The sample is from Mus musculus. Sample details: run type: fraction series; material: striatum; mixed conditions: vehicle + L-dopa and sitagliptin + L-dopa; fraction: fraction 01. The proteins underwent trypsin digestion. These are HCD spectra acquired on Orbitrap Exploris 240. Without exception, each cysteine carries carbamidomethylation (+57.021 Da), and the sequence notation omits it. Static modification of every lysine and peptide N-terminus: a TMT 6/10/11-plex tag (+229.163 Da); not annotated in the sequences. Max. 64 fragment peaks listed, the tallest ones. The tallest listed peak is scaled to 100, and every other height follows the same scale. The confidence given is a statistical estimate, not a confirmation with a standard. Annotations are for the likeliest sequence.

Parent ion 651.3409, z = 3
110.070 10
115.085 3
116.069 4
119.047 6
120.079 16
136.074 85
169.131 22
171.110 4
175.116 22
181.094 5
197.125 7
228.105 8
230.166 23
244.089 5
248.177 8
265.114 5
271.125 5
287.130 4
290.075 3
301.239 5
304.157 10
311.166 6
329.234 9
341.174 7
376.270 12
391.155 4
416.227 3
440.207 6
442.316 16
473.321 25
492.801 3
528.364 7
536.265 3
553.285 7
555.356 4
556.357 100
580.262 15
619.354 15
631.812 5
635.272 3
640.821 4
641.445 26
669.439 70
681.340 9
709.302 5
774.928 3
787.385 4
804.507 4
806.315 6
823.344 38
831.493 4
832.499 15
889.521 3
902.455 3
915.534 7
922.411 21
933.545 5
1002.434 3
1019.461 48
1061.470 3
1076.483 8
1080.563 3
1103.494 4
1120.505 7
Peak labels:
| m/z | ion |
|---|---|
| 120.079 | immonium F |
| 136.074 | immonium Y |
| 169.131 | PV-CO internal |
| 175.116 | y_1 |
| 197.125 | PV internal |
| 230.166 | intact tag |
| 244.089 | NE internal |
| 265.114 | YT internal |
| 287.130 | y_2-NH3 |
| 301.239 | a_1 |
| 304.157 | y_2 |
| 311.166 | PVN internal |
| 329.234 | b_1 |
| 391.155 | NEF internal |
| 440.207 | PVNE internal |
| 442.316 | b_2 |
| 528.364 | a_3 |
| 556.357 | b_3 |
| 580.262 | y_4 |
| 641.445 | a_4 |
| 669.439 | b_4 |
| 709.302 | y_5 |
| 804.507 | a_5 |
| 806.315 | y_6-NH3 |
| 823.344 | y_6 |
| 832.499 | b_5 |
| 915.534 | b_6-H2O |
| 922.411 | y_7 |
| 933.545 | b_6 |
| 1002.434 | y_8-NH3 |
| 1019.461 | y_8 |
| 1120.505 | y_9 |
Interpretation: VLNLYTPVNEFEER
Match confidence: secure, 99%
Mods: only the fixed ones
Calculated monoisotopic mass: 1951.0254 Da
Precursor error: -12.5 ppm
Intensity explained: 76%
From protein: Unconventional myosin-Va (Myo5a, Q99104)
Location: 1780-1793
Protein's organism: Mus musculus
Order not fixed by the main ion series: F11-E12